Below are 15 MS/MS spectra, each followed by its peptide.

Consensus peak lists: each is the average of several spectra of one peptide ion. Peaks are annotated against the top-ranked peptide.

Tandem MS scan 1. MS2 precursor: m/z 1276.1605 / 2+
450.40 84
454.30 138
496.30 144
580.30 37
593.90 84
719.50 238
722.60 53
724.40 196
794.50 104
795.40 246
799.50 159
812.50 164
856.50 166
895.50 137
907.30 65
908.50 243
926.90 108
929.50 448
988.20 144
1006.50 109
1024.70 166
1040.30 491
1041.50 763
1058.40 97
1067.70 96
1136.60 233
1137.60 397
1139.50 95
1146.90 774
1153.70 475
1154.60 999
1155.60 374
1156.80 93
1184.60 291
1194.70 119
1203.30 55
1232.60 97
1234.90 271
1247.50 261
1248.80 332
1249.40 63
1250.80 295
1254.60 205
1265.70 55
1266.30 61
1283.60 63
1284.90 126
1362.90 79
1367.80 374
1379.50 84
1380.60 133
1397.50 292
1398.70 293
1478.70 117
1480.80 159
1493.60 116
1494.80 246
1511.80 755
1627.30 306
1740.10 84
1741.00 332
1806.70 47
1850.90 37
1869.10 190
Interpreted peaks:
  1154.60 y10
  1146.90 b21^2+ or y20-18^2+
  1041.50 y18^2+
  1511.80 y13
  1040.30 b10
  1153.70 b11
  929.50 y8
  1137.60 y10-17 or b21-18^2+
  1155.60 y10 isotope
  1398.70 y12
  1397.50 b13
  795.40 b8-17
  1494.80 b14
  908.50 b9-17
  719.50 y6
  1136.60 b11-17 or y10-18
  1869.10 y16
  1024.70 b19^2+
  812.50 b8
  1380.60 b13-17 or y12-18
  794.50 b8-18
  1740.10 y15
  907.30 b9-18
  1283.60 y11
  1203.30 b22^2+
  1265.70 y11-18
  1850.90 y16-18
ID: ALGLDNVEIDIDEPKPITNEDIK
Confidence: 0.99
PTMs: none | Elemental formula: C111H183N27O41 | Theoretical neutral mass: 2550.3065 Da | Residues whose order the peaks leave open: A1-D5, N6-V7, I9-D10, P16-I17, T18-N19, E20-I22

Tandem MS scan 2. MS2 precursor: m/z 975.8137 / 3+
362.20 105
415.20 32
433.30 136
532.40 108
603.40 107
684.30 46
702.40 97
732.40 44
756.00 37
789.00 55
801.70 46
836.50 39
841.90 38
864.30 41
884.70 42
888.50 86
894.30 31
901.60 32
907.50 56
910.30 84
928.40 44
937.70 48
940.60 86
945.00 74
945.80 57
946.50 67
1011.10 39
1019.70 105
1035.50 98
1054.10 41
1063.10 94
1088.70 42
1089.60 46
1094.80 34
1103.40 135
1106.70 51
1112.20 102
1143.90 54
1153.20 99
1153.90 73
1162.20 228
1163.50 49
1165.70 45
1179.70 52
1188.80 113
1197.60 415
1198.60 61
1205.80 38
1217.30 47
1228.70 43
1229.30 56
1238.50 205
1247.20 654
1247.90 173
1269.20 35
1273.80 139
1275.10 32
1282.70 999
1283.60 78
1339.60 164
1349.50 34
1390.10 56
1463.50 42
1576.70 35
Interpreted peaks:
  1282.70 b24^2+
  1247.20 b23^2+
  1197.60 b22^2+
  1162.20 b21^2+
  1238.50 b23-18^2+ or b23-17^2+
  1339.60 b25^2+
  1273.80 b24-18^2+
  433.30 y4
  1103.40 b20-18^2+
  1188.80 b22-18^2+
  532.40 y5
  603.40 y6
  1019.70 b18^2+
  362.20 y3
  1153.20 b21-18^2+
  1035.50 y10
  702.40 y7
  1063.10 b19^2+
  888.50 y9
  910.30 b16^2+
  1390.10 b26^2+
  789.00 b14^2+
  1106.70 y11
  1089.60 y11-17
  1463.50 b13
  1088.70 y11-18
  1576.70 b14
  415.20 y4-18
ID: HAGIEASQVDYYEINEAFSVVAVANTK
Confidence: 0.99
PTMs: none | Elemental formula: C130H197N33O44 | Theoretical neutral mass: 2924.4192 Da | Residues whose order the peaks leave open: H1-E13, N15-E16

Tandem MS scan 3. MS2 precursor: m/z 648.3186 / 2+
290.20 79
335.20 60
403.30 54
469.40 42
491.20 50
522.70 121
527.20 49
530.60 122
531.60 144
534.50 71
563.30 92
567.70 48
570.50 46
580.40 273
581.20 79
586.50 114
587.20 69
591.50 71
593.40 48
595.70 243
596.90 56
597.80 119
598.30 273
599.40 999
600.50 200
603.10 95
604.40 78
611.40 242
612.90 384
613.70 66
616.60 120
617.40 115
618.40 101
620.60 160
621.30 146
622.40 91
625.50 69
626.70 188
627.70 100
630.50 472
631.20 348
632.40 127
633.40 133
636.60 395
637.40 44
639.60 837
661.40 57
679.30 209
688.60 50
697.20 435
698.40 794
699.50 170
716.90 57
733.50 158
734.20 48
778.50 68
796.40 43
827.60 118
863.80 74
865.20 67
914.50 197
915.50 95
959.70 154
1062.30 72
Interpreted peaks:
  599.40 y5
  639.60 precursor-18^2+
  698.40 y6
  697.20 b6
  612.90 y10^2+
  598.30 b5
  679.30 b6-18
  600.50 y5 isotope
  914.50 y8
  699.50 y6 isotope
  827.60 y7
  915.50 y8 isotope
  290.20 y2
  403.30 y3
ID: AYM[+15.9949]SEVPVLDR
Confidence: 0.99
PTMs: oxidation on M3 | Elemental formula: C56H90N14O19S | Theoretical neutral mass: 1294.6227 Da | Residues whose order the peaks leave open: Y2-M3, P7-V8, D10-R11

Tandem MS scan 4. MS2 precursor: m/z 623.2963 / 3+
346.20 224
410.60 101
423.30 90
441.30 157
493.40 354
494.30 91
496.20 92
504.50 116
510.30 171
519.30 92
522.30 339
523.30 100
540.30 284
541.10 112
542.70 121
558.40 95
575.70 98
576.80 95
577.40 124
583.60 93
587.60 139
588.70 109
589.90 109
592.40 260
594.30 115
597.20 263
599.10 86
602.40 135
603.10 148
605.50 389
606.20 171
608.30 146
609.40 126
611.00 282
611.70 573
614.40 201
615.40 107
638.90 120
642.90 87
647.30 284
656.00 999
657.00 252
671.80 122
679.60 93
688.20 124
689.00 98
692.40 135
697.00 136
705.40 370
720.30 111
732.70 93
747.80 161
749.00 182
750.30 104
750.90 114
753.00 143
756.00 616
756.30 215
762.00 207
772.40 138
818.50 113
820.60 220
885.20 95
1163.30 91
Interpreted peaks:
  656.00 y11^2+
  756.00 y13^2+
  705.40 y6 or y12^2+
  493.40 y4
  592.40 y5
  346.20 y3
  820.60 y7
  762.00 b13^2+
  441.30 b4-18
  638.90 b11^2+
  558.40 b5
  494.30 y4 isotope
ID: EDITVDDFIDLVM[+15.9949]GNR
Confidence: 0.99
PTMs: oxidation on M13 | Elemental formula: C79H126N20O30S | Theoretical neutral mass: 1866.8669 Da | Residues whose order the peaks leave open: E1-I3, T4-V5, D6-I9, D10-L11, G14-R16

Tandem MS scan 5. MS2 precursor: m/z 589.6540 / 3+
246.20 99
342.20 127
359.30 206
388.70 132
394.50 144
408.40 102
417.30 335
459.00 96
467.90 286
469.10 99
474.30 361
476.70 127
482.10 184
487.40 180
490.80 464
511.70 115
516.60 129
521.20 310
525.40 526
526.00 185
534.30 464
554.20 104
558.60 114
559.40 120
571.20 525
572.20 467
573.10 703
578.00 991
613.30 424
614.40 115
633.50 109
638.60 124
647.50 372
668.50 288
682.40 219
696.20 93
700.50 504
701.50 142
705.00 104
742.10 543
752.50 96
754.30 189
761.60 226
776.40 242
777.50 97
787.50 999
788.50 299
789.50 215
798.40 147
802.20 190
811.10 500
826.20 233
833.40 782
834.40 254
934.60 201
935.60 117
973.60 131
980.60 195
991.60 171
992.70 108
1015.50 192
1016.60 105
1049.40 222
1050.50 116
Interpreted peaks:
  787.50 y7
  578.00 y10^2+
  833.40 b7
  742.10 y13^2+
  525.40 b9-18^2+
  700.50 y6
  811.10 b14^2+
  534.30 b9^2+
  490.80 b8^2+
  613.30 b5
  647.50 b11^2+
  474.30 y4
  417.30 b7^2+
  788.50 y7 isotope
  467.90 y8^2+
  834.40 b7 isotope
  776.40 b6
  761.60 b13^2+
  359.30 y3
  934.60 y8
  980.60 b8
  991.60 y9
  394.50 y7^2+
  701.50 y6 isotope
  388.70 b6^2+
  342.20 y3-17
  935.60 y8 isotope
  614.40 b5 isotope
  992.70 y9 isotope
  705.00 b12^2+
  408.40 b7-18^2+
  246.20 y2
  777.50 b6 isotope
  752.50 b13-18^2+
ID: HFLTNYGFSIIDIVK
Confidence: 0.99
PTMs: none | Elemental formula: C85H127N19O22 | Theoretical neutral mass: 1765.9403 Da | Residues whose order the peaks leave open: H1-F2, L3-N5

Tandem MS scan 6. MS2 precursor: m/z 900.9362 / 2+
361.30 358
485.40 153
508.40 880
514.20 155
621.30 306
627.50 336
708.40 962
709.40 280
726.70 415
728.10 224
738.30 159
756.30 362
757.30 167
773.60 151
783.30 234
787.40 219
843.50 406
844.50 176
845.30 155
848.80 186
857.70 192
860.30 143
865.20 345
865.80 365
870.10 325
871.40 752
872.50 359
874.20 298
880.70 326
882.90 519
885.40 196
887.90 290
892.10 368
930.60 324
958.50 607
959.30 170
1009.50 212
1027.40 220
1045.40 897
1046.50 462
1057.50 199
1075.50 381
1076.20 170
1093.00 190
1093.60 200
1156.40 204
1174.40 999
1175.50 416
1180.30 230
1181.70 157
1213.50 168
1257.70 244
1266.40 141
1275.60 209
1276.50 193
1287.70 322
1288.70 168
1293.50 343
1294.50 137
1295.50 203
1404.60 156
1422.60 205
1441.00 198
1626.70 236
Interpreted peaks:
  1174.40 y10
  708.40 y6
  1045.40 y9
  508.40 y4
  871.40 y7
  958.50 y8
  1046.50 y9 isotope
  1175.50 y10 isotope
  843.50 b8 or y15^2+
  1075.50 b10-18
  892.10 precursor-18^2+
  756.30 b7
  872.50 y7 isotope
  361.30 y3
  1293.50 b12
  627.50 b6
  930.60 b9
  1287.70 y11
  621.30 y5
  709.40 y6 isotope
  1626.70 b15
  1275.60 b12-18
  1422.60 b13-18
  1093.60 b10
  1276.50 b12-18 isotope
  1288.70 y11 isotope
  757.30 b7 isotope
  738.30 b7-18
  514.20 b5
  1294.50 b12 isotope
ID: DLGDLLESSYSIFGER
Confidence: 0.99
PTMs: none | Elemental formula: C79H121N19O29 | Theoretical neutral mass: 1799.8578 Da | Residues whose order the peaks leave open: D1-L5, G14-E15

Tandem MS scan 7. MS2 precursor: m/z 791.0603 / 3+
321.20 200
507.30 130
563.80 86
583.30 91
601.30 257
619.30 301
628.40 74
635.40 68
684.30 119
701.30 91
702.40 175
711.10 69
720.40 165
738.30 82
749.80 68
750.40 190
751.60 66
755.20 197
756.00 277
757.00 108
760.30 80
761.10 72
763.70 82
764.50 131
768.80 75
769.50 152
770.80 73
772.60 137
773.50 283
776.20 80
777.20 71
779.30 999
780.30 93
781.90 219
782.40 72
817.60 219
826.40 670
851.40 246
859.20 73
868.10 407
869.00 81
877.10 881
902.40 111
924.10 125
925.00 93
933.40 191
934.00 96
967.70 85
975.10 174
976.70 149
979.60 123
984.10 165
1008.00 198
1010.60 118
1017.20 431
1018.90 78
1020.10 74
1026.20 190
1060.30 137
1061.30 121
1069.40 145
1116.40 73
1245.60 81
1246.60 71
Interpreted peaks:
  877.10 y16^2+
  826.40 y15^2+
  1017.20 b19-18^2+
  868.10 y16-18^2+
  619.30 b6
  601.30 b6-18
  851.40 y8
  817.60 b8 or y15-18^2+
  321.20 y3
  933.40 y17^2+ or b17^2+
  1026.20 b19^2+
  750.40 y7
  702.40 b7-18
  975.10 y18-18^2+
  720.40 b7
  984.10 y18^2+
  976.70 b18^2+
  1069.40 b20^2+ or y20^2+
  507.30 y5
  924.10 b17-18^2+
  979.60 y9
  563.80 y10^2+
  967.70 b18-18^2+
  1245.60 b12
  768.80 y14-18^2+
  628.40 y11^2+
  1246.60 b12 isotope
  635.40 y6
  751.60 y7 isotope
ID: FSVATITPEGIEFQTDQSVSSK
Confidence: 0.99
PTMs: none | Elemental formula: C104H163N25O38 | Theoretical neutral mass: 2370.1591 Da | Residues whose order the peaks leave open: F1-A4, T5-I6, P8-I11, S20-K22

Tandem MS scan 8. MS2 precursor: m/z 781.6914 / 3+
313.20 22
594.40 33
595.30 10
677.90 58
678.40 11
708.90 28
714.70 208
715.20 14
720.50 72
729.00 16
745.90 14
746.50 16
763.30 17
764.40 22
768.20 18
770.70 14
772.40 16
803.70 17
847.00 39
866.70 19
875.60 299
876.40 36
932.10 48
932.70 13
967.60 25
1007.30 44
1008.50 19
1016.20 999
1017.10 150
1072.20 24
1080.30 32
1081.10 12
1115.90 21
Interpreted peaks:
  1016.20 y19^2+
  875.60 y16^2+
  677.90 y19^3+
  932.10 y17^2+
  847.00 y15^2+
  594.40 b6
  1080.30 y20^2+
  967.60 y18^2+
  764.40 y6-18
  313.20 b3
  1115.90 y21^2+
  595.30 b6 isotope
ID: IAQPAIGSANASNHNDEEAYDR
Confidence: 0.90
PTMs: none | Elemental formula: C96H147N31O38 | Theoretical neutral mass: 2342.0523 Da | Residues whose order the peaks leave open: S8-R22

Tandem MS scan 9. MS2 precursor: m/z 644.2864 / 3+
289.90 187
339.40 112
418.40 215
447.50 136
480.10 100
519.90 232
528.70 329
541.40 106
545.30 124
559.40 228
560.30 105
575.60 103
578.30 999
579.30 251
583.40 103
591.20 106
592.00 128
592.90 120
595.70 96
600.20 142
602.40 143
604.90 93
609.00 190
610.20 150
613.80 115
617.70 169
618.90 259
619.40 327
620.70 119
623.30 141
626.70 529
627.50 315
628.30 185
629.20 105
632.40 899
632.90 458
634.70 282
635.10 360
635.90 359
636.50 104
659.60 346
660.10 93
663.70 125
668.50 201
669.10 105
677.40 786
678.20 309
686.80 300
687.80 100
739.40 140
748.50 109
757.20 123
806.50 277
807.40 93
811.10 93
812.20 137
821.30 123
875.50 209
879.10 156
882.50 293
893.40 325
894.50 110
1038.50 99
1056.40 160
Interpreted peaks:
  578.30 y4
  677.40 y5
  528.70 y8^2+
  893.40 y7
  686.80 y11^2+
  806.50 y6
  618.90 b11-18^2+
  579.30 y4 isotope
  519.90 b9^2+ or y8-18^2+
  559.40 b5
  418.40 y3
  875.50 b8
  668.50 b12-18^2+
  289.90 y4^2+
  879.10 b15^2+
  447.50 y7^2+
  339.40 y5^2+
  894.50 y7 isotope
  1038.50 b9 or y8-18
  807.40 y6 isotope
ID: DKDSLSTQYSEVC[+57.0215]QDR
Confidence: 0.99
PTMs: carbamidomethylation on C13 | Elemental formula: C77H123N23O33S | Theoretical neutral mass: 1929.8374 Da | Residues whose order the peaks leave open: D1-L5, S6-Q8, Q14-D15

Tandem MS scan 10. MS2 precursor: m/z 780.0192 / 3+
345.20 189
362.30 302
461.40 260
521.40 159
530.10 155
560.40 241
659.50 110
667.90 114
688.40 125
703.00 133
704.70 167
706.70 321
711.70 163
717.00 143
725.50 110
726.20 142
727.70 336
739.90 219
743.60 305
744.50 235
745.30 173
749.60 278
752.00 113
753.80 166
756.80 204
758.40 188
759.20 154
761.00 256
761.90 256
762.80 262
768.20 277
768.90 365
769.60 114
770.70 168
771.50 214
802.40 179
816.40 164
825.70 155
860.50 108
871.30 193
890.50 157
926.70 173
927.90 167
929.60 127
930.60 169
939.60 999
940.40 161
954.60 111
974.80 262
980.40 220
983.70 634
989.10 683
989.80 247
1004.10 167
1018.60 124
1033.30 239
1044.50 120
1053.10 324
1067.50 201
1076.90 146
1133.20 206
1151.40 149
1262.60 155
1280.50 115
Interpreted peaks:
  939.60 b17^2+
  989.10 b18^2+
  983.70 y17^2+
  768.90 b14^2+
  1053.10 b19^2+
  362.30 y3
  461.40 y4
  761.00 y13^2+
  560.40 y5
  1033.30 y18^2+
  802.40 y7
  926.70 y16^2+
  930.60 y8
  530.10 y9^2+
  1151.40 b11
  1076.90 y19^2+
  688.40 y6
  1280.50 b12
  667.90 y11^2+
  725.50 y12^2+
ID: DASVNDTDADFEQQNQVVQSK
Confidence: 0.99
PTMs: none | Elemental formula: C95H148N28O41 | Theoretical neutral mass: 2337.0357 Da | Residues whose order the peaks leave open: D1-A2, D6-D8, S20-K21

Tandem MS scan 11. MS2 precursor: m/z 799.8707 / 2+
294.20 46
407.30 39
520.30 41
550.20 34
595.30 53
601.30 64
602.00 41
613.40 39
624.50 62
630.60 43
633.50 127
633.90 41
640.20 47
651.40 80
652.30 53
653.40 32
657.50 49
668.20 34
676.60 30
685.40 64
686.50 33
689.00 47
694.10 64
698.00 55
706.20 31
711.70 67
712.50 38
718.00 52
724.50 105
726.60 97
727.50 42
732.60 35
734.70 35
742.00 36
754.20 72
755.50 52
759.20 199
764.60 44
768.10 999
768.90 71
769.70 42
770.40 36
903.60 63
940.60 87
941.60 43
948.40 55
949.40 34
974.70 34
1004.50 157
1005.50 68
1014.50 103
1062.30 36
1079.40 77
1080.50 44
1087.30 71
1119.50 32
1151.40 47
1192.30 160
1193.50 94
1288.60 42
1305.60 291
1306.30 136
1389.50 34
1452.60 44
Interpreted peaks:
  1305.60 b11
  1004.50 y8
  633.50 y10^2+
  726.60 y12^2+
  651.40 y5
  1079.40 b9
  1005.50 y8 isotope
  903.60 y7
  948.40 b8
  698.00 y11^2+
  595.30 b5
  294.20 y2
  1080.50 b9 isotope
  1452.60 b12
  1288.60 b11-17
  520.30 y4
  407.30 y3
  770.40 y6-18
  949.40 b8 isotope
ID: FGENFTDHMLIM[+15.9949]K
Confidence: 0.99
PTMs: oxidation on M12 | Elemental formula: C71H107N17O21S2 | Theoretical neutral mass: 1597.7269 Da | Residues whose order the peaks leave open: N4-F5, D7-H8

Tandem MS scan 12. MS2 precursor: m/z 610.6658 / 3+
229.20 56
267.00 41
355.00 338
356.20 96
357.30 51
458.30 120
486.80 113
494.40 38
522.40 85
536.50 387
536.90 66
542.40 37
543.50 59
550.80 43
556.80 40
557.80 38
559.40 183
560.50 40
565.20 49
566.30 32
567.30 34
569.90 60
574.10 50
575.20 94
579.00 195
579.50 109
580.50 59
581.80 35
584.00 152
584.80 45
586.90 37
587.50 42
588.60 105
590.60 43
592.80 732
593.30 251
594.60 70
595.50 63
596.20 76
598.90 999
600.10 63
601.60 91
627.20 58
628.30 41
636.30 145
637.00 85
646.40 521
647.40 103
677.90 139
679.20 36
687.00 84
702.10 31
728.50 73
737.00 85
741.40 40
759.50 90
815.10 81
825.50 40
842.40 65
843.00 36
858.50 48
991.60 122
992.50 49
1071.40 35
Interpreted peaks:
  592.80 b11^2+
  646.40 y6
  536.50 b10^2+
  559.40 y5
  584.00 b11-18^2+
  677.90 b13-18^2+
  458.30 y4
  486.80 b9^2+
  647.40 y6 isotope
  759.50 y7
  687.00 b13^2+
  858.50 y8
  825.50 b8
  741.40 y7-18
  560.50 y5 isotope
ID: FDAAHVALM[+15.9949]VLSTTPLK
Confidence: 0.99
PTMs: oxidation on M9 | Elemental formula: C83H136N20O24S | Theoretical neutral mass: 1828.9757 Da | Residues whose order the peaks leave open: F1-L8, T14-K17

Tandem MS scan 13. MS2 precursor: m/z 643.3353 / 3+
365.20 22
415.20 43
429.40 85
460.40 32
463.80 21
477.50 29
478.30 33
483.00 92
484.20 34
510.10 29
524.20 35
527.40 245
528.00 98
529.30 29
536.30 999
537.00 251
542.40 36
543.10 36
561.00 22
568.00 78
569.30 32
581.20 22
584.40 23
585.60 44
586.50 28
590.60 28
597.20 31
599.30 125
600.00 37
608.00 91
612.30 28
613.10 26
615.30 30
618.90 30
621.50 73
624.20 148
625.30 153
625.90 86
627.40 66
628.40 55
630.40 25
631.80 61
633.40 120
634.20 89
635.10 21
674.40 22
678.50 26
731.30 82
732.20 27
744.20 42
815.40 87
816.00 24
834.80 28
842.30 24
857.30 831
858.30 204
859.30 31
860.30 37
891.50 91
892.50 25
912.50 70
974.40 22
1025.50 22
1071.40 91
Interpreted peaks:
  536.30 y10^2+
  857.30 b8
  527.40 y10-18^2+
  858.30 b8 isotope
  599.30 b11^2+
  1071.40 y10
  891.50 b17^2+
  429.40 b8^2+
  731.30 y7
  744.20 b7
  860.30 y8
  524.20 b5
  732.20 y7 isotope
  974.40 y9
  674.40 y6
ID: FAHPAYGIPNEGTIEAIK
Confidence: 0.99
PTMs: none | Elemental formula: C89H134N22O26 | Theoretical neutral mass: 1926.9840 Da | Residues whose order the peaks leave open: F1-A5, Y6-G7, T13-I17

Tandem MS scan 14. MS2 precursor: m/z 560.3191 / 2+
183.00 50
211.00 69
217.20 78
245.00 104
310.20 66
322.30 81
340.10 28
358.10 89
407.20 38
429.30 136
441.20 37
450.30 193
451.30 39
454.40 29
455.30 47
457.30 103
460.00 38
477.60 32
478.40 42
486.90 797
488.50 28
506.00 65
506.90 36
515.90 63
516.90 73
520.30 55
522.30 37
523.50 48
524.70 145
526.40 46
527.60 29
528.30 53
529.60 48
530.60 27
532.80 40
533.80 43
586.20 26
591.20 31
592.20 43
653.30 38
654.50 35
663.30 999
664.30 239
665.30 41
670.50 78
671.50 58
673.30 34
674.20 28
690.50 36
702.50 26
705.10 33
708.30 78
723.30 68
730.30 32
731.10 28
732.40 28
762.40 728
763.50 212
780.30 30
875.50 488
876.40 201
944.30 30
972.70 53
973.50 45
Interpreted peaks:
  663.30 y5
  486.90 y8^2+
  762.40 y6
  875.50 y7
  664.30 y5 isotope
  763.50 y6 isotope
  876.40 y7 isotope
  450.30 y3
  429.30 a4
  245.00 b2
  457.30 b4
  358.10 b3
  322.30 y2
  217.20 a2
  670.50 b6
  972.70 y8
  451.30 y3 isotope
  653.30 b6-17
  340.10 b3-18
ID: FPLVNVQFR
Confidence: 0.99
PTMs: none | Elemental formula: C54H82N14O12 | Theoretical neutral mass: 1118.6237 Da | Residues whose order the peaks leave open: N5-V6, F8-R9

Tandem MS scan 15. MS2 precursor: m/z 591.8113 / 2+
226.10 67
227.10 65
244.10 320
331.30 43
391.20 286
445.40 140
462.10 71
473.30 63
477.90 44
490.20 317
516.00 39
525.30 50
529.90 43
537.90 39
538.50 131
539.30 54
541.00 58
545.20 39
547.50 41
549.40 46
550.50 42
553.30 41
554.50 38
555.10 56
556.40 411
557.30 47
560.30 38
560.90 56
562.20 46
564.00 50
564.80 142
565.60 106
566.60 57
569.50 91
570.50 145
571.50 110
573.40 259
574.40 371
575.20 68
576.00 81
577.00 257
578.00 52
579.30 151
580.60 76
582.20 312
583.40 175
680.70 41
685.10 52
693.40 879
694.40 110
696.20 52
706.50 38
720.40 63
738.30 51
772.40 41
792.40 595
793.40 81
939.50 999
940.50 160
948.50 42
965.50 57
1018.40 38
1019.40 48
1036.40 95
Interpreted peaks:
  939.50 y8
  693.40 y6
  792.40 y7
  244.10 b2
  490.20 b4
  391.20 b3
  573.40 b5-18
  940.50 y8 isotope
  445.40 y4
  694.40 y6 isotope
  1036.40 b9
  793.40 y7 isotope
  226.10 b2-18
  473.30 b4-17
  720.40 b6-18
  965.50 b8
  738.30 b6
  1019.40 b9-17
  331.30 y3
  948.50 b8-17
  1018.40 b9-18
ID: DQFVTFNLAK
Confidence: 0.99
PTMs: none | Elemental formula: C55H83N13O16 | Theoretical neutral mass: 1181.6081 Da | Residues whose order the peaks leave open: D1-Q2, T5-F6

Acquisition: Source species: Schizosaccharomyces pombe. Ions fragmented via CID. The fragment scans are low resolution (about ±0.5 m/z).